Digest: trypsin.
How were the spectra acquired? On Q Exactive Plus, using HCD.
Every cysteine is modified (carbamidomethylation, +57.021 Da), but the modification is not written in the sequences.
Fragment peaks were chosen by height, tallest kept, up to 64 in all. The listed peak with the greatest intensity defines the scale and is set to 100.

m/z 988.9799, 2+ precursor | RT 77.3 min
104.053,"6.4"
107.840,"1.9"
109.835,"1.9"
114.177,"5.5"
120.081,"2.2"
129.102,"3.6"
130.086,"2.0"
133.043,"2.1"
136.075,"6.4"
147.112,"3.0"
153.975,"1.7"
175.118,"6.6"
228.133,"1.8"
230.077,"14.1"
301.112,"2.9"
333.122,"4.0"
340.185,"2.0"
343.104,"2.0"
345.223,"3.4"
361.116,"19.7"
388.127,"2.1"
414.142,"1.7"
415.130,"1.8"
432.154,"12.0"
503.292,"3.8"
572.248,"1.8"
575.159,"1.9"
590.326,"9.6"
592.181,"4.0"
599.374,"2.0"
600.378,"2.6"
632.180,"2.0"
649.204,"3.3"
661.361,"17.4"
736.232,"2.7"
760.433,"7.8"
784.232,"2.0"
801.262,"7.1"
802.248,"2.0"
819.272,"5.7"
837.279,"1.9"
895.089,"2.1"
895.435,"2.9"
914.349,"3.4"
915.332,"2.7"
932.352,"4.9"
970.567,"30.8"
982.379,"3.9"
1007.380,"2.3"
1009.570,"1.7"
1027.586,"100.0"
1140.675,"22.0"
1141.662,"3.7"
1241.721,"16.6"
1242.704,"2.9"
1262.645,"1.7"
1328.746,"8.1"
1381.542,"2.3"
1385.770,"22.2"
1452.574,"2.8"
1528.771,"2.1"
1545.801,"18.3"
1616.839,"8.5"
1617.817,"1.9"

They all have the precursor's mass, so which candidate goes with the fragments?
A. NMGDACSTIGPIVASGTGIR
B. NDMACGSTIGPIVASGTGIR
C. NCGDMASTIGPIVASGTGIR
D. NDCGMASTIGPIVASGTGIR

Result: B, NDMACGSTIGPIVASGTGIR. Totals of matched b and y ions: 15 for A, 22 for B, 15 for C and 16 for D.

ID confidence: 99%
Ion assignments: M immonium = 104.053, C(cam) immonium = 133.043, y1 = 175.118, b2 = 230.077, a3 = 333.122, b3-H2O = 343.104, y3 = 345.223, b3 = 361.116, b4-H2O = 414.142, b4-NH3 = 415.130, b4 = 432.154, y5 = 503.292, b5-NH3 = 575.159, y6 = 590.326, b5 = 592.181, b6-NH3 = 632.180, b6 = 649.204, y7 = 661.361, b7 = 736.232, y8 = 760.433, b8-H2O = 819.272, b8 = 837.279, b9-H2O = 932.352, y10 = 970.567, b10 = 1007.380, y11-H2O = 1009.570, y11 = 1027.586, y12 = 1140.675, y13 = 1241.721, y14 = 1328.746, y15 = 1385.770, y16-NH3 = 1528.771, y16 = 1545.801, y17 = 1616.839